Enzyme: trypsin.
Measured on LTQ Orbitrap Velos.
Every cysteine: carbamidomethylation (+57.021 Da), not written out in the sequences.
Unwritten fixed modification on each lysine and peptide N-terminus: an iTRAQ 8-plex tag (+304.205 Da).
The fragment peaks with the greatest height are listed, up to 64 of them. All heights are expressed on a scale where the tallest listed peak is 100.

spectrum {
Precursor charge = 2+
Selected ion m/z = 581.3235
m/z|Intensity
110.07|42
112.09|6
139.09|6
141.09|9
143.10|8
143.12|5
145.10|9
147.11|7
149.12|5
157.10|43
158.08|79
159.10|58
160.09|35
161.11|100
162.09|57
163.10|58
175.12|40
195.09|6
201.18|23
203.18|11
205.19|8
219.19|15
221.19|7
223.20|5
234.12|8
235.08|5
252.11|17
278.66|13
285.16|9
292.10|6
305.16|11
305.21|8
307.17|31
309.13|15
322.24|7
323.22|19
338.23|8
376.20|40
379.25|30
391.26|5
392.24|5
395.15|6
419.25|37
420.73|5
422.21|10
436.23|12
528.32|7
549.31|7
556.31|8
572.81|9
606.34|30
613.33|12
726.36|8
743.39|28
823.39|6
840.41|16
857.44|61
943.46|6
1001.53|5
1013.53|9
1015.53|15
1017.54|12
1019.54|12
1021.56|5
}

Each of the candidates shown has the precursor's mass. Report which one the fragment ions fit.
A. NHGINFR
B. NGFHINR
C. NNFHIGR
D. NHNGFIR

Answer A: NHGINFR. Series b and y, matched ions: 9 for A, 3 for B, 3 for C and 5 for D.

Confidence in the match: almost certain, 99%
Fragment assignments: 110.07: H immonium, 112.09: R-NH3 immonium, 175.12: y1+, 285.16: internal-GIN, 305.16: y2-NH3+, 305.21: tag ion, 391.26: a1+, 419.25: b1+, 420.73: b5++, 422.21: internal-HGIN, 436.23: y3+, 528.32: a2+, 549.31: y4+, 556.31: b2+, 572.81: precursor-NH3++, 606.34: y5+, 613.33: b3+, 726.36: y6-NH3+, 743.39: y6+